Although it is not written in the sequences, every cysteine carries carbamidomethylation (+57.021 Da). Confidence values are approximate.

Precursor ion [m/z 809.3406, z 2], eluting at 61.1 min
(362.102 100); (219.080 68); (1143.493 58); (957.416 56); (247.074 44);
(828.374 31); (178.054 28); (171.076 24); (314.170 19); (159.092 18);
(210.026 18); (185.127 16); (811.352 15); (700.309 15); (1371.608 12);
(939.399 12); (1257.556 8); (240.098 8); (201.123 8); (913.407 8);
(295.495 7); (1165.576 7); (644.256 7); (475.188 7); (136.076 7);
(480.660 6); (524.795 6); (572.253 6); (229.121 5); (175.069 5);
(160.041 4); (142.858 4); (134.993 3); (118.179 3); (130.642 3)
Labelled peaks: 185.127: y(1), 314.170: y(2), 572.253: y(4), 700.309: y(5), 828.374: y(6), 957.416: y(7), 1143.493: y(8), 1371.608: y(10), 247.074: b(2), 362.102: b(3), 475.188: b(4), 811.352: y(6)-NH3, 939.399: y(7)-H2O, 219.080: a(2), 201.123: internal DL-CO, 229.121: internal DL, 159.092: imm(W)
Possible peptides:
- DMDLWEQQEEER(+10), probability 0.99
Modifications: a heavy SILAC label on R12
Formula: C60[13C]6H98N14[15N]4O27S
Intensity explained: 76%
Bonds covered: 9 of 11
Neutral mass: 1616.667 Da

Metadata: Sample organism: Homo sapiens. Recorded for this sample: strain: HEK293; material: cells; extract: streptavidin pulldown; silac mix: light naive cells vs heavy SBP-tagged eIF4A1-expressing cells. The sample was digested using trypsin. Spectrometer: Q Exactive.